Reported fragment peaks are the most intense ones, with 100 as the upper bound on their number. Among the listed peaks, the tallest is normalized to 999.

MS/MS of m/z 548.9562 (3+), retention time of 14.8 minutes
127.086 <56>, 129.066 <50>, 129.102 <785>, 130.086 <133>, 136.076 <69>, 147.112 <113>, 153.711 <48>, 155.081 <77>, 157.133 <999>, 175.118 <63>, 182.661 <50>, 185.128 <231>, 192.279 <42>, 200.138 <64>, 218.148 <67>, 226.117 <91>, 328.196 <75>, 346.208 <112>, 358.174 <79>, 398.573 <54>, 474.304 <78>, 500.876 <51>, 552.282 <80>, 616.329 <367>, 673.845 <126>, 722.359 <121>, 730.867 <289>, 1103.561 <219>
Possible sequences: {"AINDKGSENEIKQAK": "99%"}
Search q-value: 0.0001
Neutral mass: 1643.847 Da
Marked peaks: y1 +K 147.112 | y2 +A 218.148 | y3 +Q 346.208 | y4 +K 474.304 | y10 1103.561 | y10++ 552.282 | y11++ +K 616.329 | y12++ +D 673.845 | y13++ +N 730.867 | b2 +AI 185.128 | y1-H2O 129.102 | y1-NH3 130.086 | y2-H2O 200.138 | y3-H2O 328.196 | y13-NH3++ 722.359 | a2 157.133

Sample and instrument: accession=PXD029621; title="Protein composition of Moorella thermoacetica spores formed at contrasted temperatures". Organism(s): Moorella thermoacetica ATCC 39073. The sample: strain: ATCC 39073; material: spores; treatment: sporulation at 55 °C; medium: meat liver agar; extract: total spore protein extract. The proteins were cleaved with trypsin. Instrument: Exactive Plus, HCD.